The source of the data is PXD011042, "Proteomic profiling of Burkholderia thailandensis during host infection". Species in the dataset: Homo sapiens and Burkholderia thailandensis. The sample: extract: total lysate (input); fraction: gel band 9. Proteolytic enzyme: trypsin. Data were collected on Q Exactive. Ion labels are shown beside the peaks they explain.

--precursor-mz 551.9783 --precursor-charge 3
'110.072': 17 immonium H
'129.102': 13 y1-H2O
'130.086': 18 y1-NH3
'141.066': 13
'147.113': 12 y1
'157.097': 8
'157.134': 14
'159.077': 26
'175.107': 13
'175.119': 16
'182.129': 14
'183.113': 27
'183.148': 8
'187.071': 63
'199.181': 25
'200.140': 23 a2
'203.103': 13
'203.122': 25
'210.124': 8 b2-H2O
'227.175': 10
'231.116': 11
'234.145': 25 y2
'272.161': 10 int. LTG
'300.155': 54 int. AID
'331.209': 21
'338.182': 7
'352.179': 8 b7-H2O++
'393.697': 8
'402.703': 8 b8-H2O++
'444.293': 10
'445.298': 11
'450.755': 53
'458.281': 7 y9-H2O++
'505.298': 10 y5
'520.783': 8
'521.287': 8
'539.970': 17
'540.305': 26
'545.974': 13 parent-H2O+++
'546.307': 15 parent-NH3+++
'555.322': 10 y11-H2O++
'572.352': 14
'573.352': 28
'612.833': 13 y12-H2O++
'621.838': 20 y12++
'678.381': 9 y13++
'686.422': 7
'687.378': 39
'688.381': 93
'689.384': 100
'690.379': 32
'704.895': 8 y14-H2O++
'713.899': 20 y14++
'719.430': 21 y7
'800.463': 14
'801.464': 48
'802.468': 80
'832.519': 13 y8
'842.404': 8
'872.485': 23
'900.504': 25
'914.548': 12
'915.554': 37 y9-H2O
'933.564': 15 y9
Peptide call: QVAIDGHTITLTGISK
Confidence: confident, 99%
Formula: C72H124N20O24
Error: +2.0 ppm
Bond coverage: 9 of 15
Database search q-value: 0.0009
Protein match: Arginine biosynthesis bifunctional protein ArgJ (argJ, A0AAW9CZL9)
Species: Burkholderia thailandensis